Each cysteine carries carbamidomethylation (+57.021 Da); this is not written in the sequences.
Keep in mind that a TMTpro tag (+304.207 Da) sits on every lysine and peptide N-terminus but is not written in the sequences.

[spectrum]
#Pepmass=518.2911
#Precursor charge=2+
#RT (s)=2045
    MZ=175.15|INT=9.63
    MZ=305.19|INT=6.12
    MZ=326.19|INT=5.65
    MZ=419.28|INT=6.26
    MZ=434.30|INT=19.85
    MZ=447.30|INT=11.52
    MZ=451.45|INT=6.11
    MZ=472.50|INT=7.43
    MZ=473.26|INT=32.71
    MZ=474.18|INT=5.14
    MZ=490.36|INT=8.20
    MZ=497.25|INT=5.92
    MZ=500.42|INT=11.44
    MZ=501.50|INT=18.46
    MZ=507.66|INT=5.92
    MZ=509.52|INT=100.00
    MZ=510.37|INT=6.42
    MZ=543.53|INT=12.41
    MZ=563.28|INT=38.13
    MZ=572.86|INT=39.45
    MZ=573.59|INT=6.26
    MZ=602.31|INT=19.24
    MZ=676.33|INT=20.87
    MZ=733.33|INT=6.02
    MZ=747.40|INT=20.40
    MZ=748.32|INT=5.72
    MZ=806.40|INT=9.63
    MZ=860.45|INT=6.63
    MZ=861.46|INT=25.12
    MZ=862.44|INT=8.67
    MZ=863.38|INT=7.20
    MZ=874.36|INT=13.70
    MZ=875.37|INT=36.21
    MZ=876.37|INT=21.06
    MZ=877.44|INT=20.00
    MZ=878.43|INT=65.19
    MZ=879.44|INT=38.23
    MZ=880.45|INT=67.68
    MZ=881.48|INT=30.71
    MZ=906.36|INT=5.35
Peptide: EELGAGR 0.98
PTMs: only the fixed ones; Intensity explained: 36%; Backbone bonds with an ion: 5 of 6; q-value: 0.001; Protein match: Melanoma-associated antigen F1 (MAGEF1, Q9HAY2); Position in protein: 39-45; Taxon: Homo sapiens; Observed mass: 1034.568 Da; Order not shown by the fragments: A5-G6
Ion assignments: y1+ (175.15) | b1+ (434.30) | y5+ (473.26) | y5+ isotope (474.18) | parent-H2O++ (509.52) | b2+ (563.28) | y6+ (602.31) | b3+ (676.33) | b4+ (733.33) | b6+ (861.46) | b6+ isotope (862.44)

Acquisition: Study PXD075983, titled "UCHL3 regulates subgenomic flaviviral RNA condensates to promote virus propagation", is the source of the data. The sample analysed here came from Homo sapiens. Conditions of this sample: strain: HEK293; material: streptavidin pulldown of cell lysate; extract: biotinylated proteins (BASU proximity labelling, streptavidin enrichment); mixed conditions: ZIKV sfRNA-BoxB or control RNA motif, Zika virus or mock infection. The proteins underwent trypsin digestion. Measured on Q Exactive HF (CID). Fragment masses are of low resolution, good to about 0.5 m/z.